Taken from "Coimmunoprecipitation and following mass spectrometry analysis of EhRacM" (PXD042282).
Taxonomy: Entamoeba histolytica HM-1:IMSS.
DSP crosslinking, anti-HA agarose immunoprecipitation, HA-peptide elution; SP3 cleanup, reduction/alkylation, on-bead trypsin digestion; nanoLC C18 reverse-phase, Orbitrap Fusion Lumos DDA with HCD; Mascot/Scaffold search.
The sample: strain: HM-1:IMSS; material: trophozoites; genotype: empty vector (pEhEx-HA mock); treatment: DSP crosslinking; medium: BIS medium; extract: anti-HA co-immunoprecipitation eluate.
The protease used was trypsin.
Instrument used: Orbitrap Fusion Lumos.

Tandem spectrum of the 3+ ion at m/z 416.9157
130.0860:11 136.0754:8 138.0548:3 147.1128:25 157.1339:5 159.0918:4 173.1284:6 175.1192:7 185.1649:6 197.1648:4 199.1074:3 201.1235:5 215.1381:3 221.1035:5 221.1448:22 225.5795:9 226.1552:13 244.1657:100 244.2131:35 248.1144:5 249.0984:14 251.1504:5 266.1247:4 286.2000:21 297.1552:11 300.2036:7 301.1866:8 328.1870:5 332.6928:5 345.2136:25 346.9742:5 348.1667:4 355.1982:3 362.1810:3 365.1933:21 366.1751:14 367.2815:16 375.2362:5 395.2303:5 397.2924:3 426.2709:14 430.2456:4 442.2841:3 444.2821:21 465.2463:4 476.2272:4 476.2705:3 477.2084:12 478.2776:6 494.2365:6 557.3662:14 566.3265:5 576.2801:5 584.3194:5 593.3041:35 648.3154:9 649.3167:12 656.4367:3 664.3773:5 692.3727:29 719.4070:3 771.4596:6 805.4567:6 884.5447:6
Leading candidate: VQHIDVIVTPK
Chance of being right: 0.99
Modifications: none | Matched intensity: 61% | Backbone bonds with an ion: 8 of 10 | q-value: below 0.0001 | Protein's organism: Entamoeba histolytica | Neutral mass: 1247.725 Da | Order not shown by the fragments: V1-H3
Assignments: 147.1128 is y1, 244.1657 is y2, 345.2136 is y3, 444.2821 is y4, 557.3662 is y5, 656.4367 is y6, 771.4596 is y7, 884.5447 is y8, 365.1933 is b3, 478.2776 is b4, 593.3041 is b5, 297.1552 is b5^2, 692.3727 is b6, 805.4567 is b7, 130.0860 is y1-NH3, 226.1552 is y2-H2O, 328.1870 is y3-NH3, 426.2709 is y4-H2O, 566.3265 is y10-H2O^2, 348.1667 is b3-NH3, 576.2801 is b5-NH3, 664.3773 is a6, 173.1284 is VT-CO internal, 199.1074 is TP internal, 201.1235 is VT internal, 251.1504 is HI internal, 266.1247 is QH internal, 366.1751 is HID internal, 465.2463 is HIDV internal, 494.2365 is QHID internal